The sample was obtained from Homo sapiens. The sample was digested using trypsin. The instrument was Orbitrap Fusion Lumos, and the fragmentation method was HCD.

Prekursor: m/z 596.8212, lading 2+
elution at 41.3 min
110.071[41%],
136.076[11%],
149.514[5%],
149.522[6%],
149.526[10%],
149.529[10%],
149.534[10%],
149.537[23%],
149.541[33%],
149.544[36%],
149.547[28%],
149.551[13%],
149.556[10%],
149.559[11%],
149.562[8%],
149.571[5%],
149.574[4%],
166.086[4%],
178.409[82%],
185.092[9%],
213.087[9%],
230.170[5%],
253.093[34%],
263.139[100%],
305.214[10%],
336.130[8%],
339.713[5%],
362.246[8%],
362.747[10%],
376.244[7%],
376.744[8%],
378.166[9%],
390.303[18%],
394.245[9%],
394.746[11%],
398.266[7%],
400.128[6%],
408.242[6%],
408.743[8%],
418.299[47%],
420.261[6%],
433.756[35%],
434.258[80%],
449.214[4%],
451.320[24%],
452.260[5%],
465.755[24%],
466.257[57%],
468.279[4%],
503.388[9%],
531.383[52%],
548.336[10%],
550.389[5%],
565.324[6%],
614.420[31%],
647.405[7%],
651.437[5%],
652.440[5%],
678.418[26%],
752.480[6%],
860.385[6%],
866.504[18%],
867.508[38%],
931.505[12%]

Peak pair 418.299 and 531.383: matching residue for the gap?
Observed difference: 113.084. Matching residue: leucine or isoleucine (L/I). Residue mass: 113.084.

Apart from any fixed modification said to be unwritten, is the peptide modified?
Yes, specifically a TMTpro tag on the N-terminus and oxidation on M3.

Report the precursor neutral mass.
Using (m/z − 1.00728) × 2, the mass is 1191.628 Da.

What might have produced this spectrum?
[+304.2071]-IIM[+15.9949]HDPF
Assignment confidence: 99%
Other candidates: -

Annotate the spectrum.
110.07 Imm-H
166.09 y1
263.14 y2
305.21 cleaved tag
378.17 y3
390.30 a1
400.13 internal M[+15.9949]HD
408.24 b4²⁺
418.30 b1
465.76 b5²⁺
503.39 a2
531.38 b2
614.42 b3-CH4SO
678.42 b3
866.50 b5-CH4SO

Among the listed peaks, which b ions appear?
b1, b2, b3, b4 and b5.

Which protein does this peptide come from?
Phosphoenolpyruvate carboxykinase, cytosolic [GTP] (PCK1, P35558), residues 474 to 480 (other genes whose proteins hold it: 1).

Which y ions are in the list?
y1, y2 and y3.